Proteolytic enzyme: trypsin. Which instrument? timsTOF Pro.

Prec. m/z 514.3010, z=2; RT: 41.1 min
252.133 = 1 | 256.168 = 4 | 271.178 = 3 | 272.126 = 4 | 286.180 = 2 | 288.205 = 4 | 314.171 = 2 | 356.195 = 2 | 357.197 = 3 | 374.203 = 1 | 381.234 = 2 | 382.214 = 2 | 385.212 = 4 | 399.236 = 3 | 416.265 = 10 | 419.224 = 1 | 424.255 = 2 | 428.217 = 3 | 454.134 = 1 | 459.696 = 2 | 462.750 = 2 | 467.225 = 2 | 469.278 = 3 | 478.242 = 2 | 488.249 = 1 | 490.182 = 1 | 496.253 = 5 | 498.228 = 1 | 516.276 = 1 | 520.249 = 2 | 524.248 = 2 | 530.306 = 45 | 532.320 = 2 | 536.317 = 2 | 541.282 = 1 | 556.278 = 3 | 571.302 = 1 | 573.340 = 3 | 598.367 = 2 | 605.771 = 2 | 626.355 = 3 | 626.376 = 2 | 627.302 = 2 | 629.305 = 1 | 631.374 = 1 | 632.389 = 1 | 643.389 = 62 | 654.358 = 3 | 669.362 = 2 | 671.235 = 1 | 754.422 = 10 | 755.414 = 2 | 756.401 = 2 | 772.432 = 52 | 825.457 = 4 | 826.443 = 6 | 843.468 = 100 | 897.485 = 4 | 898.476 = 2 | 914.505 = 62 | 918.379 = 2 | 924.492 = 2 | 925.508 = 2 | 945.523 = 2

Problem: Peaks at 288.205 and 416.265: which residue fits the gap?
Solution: Gap 128.060: glutamine (Q), residue mass 128.059.

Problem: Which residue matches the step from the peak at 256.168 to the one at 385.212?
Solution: Observed difference: 129.044. Matching residue: glutamate (E). Residue mass: 129.043.

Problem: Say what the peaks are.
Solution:
y2: 288.205
y3: 416.265
y4: 530.306
y5: 643.389
y6: 772.432
y7: 843.468
y8: 914.505
b3: 256.168
b4: 385.212
y2-17: 271.178
y3-17: 399.236
y5-17: 626.355
y6-18: 754.422
y6-17: 755.414
y7-18: 825.457
y7-17: 826.443
y8-17: 897.485
internal-AAE: 272.126
internal-AEL: 314.171
internal-LNQ: 356.195
internal-AELN: 428.217
internal-LNQL: 469.278

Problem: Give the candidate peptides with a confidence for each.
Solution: LAAELNQLR - 99%

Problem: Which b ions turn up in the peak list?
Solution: b3 and b4.